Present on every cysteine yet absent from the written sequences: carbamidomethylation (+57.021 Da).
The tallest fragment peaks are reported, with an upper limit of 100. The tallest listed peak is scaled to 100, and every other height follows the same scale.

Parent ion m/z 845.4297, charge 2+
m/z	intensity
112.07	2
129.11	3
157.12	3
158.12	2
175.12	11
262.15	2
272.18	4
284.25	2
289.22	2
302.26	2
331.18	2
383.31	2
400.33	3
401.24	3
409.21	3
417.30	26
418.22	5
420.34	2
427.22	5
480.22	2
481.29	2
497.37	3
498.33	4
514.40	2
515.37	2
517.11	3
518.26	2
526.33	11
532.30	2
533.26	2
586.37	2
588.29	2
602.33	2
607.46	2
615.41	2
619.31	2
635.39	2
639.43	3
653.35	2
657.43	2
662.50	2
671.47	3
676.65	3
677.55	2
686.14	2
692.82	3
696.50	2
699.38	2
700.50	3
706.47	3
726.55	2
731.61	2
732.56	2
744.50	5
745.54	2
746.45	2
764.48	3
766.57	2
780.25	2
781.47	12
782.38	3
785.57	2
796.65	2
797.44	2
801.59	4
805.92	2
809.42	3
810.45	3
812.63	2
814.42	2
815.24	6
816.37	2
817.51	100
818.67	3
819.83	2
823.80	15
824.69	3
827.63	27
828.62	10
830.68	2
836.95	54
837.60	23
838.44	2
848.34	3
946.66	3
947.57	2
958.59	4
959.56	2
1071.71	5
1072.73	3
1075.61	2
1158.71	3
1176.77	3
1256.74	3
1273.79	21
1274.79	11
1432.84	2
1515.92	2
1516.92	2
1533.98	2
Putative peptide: RTQQTETLLSDQNR (prob. 0.99)
Elemental formula: C67H116N24O27
Calculated monoisotopic mass: 1688.8442 Da
Precursor error: +0.4 ppm
Intensity explained: 48%
Bond coverage: 8 of 13
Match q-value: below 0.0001
Species: Toxoplasma gondii
Order not shown by the fragments: R1-Q4, T5-E6, T7-L8
Assignments: 129.11: a1, 157.12: y1-H2O, 175.12: y1, 272.18: y2-NH3, 289.22: y2, 400.33: y3-NH3, 417.30: y3, 418.22: y3 isotope, 497.37: b4-NH3, 514.40: b4, 515.37: y4-NH3, 532.30: y4, 602.33: y5-NH3, 619.31: y5, 744.50: b6, 745.54: b6 isotope, 817.51: a7, 827.63: b7-H2O or y7-H2O, 946.66: y8, 947.57: y8 isotope, 958.59: b8, 959.56: b8 isotope, 1071.71: b9, 1072.73: b9 isotope, 1176.77: y10, 1256.74: b11-NH3, 1273.79: b11, 1274.79: b11 isotope

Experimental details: The sample is from Toxoplasma gondii. Cryo-EM structures of the Toxoplasma gondii conoid complexes were determined and conoid proteins identified. Proteomics of isolated conoid preparations (gel-separated, pooled sections) supported protein identification; a single run is deposited. The sample was digested using trypsin. Data acquired on Orbitrap Eclipse. Expect fragment mass errors of up to 0.5 m/z.